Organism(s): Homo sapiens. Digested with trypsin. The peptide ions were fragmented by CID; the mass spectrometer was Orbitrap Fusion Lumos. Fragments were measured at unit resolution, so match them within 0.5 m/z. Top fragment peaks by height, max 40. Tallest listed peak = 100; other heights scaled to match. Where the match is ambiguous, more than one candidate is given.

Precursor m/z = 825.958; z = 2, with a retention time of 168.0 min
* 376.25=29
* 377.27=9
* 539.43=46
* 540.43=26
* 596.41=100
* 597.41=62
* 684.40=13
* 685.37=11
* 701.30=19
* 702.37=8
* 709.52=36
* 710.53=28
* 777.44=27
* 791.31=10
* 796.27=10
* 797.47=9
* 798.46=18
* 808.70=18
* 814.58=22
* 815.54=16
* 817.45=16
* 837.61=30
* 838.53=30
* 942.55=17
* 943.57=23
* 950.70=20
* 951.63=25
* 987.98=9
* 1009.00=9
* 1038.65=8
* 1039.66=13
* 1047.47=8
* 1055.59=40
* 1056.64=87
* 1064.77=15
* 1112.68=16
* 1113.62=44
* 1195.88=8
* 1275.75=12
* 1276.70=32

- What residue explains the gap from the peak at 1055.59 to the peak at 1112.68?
  The two peaks differ by 57.09; this matches glycine (G), residue mass 57.02.

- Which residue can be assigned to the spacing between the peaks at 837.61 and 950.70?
  Gap of 113.09 observed, consistent with residue mass 113.08 for leucine or isoleucine (L/I).

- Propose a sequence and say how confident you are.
  NAAEAMLLQLGYK[TMT6plex] (confident)

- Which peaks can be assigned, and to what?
  596.41 [y3], 539.43 [y2], 1055.59 [b10], 709.52 [y4], 837.61 [y5], 376.25 [y1], 814.58 [b8], 950.70 [y6], 701.30 [b7], 942.55 [b9], 1112.68 [b11], 684.40 [b7-NH3], 1275.75 [b12], 377.27 [y1 13C], 702.37 [b7 13C], 1038.65 [b10-NH3]

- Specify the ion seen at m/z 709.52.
  m/z 709.52 is assigned as y4, that is, the last 4 residues (LGYK), charge 1+.

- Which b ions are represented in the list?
  b7, b8, b9, b10, b11 and b12.

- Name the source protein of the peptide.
  Double-stranded RNA-binding protein Staufen homolog 2 (STAU2, Q9NUL3), residues 364 to 376.

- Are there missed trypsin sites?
  No missed cleavages.